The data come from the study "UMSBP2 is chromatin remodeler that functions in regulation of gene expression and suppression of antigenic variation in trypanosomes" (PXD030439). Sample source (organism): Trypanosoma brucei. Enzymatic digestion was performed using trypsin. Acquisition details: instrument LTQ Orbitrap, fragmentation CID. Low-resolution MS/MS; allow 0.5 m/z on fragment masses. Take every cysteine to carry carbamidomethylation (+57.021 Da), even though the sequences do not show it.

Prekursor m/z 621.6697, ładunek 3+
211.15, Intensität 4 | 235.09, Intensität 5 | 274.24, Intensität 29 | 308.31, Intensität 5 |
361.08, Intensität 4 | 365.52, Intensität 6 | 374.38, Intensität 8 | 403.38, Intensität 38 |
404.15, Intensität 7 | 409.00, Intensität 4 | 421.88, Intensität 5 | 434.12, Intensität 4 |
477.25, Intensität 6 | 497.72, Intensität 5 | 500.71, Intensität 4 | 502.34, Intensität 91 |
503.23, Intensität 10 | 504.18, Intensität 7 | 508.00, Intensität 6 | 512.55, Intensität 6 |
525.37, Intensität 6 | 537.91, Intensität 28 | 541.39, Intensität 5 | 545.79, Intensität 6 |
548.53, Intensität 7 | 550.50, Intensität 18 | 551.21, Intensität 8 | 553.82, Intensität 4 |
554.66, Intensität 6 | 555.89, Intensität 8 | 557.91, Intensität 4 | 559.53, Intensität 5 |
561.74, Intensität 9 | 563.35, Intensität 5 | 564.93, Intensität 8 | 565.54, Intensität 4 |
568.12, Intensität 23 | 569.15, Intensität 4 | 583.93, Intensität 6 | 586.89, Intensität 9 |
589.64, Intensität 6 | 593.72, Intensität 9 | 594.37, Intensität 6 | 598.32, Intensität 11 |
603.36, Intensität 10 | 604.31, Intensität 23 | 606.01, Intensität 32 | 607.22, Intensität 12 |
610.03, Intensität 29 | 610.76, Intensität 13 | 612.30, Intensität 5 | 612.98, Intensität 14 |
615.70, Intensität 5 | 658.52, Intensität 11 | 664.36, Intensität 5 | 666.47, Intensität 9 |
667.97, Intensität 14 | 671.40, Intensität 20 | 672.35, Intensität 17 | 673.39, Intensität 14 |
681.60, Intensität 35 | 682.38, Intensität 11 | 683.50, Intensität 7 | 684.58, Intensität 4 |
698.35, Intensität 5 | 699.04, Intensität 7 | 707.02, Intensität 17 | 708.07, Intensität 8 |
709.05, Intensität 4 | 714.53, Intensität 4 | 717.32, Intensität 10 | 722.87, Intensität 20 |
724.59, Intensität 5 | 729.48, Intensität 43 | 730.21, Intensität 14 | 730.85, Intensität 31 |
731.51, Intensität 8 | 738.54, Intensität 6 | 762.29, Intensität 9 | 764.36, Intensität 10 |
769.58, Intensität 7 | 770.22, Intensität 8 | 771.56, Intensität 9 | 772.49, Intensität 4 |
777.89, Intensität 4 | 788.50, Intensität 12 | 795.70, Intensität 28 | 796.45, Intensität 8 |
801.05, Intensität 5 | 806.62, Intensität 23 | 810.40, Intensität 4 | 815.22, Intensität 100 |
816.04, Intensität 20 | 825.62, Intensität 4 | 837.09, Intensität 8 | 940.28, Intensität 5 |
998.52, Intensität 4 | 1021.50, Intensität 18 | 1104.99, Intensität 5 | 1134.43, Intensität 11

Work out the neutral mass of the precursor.
1861.987 Da, found by subtracting 1.00728 from the m/z and multiplying the difference by 3.

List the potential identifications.
SFSEALEKELNLVEVR 99%

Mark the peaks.
815.22: y14^2 | 502.34: y4 | 729.48: y6 | 403.38: y3 | 681.60: b12^2 | 606.01: y10-H2O^2 | 730.85: b13^2 | 274.24: y2 | 795.70: b14^2 | 568.12: b10^2 | 671.40: y11^2 | 1021.50: b9 | 550.50: y9^2 | 707.02: y12^2 | 764.36: b7 | 503.23: y4 isotope | 771.56: y13^2 | 235.09: b2

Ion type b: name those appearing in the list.
b2, b7, b9, b10, b12, b13 and b14.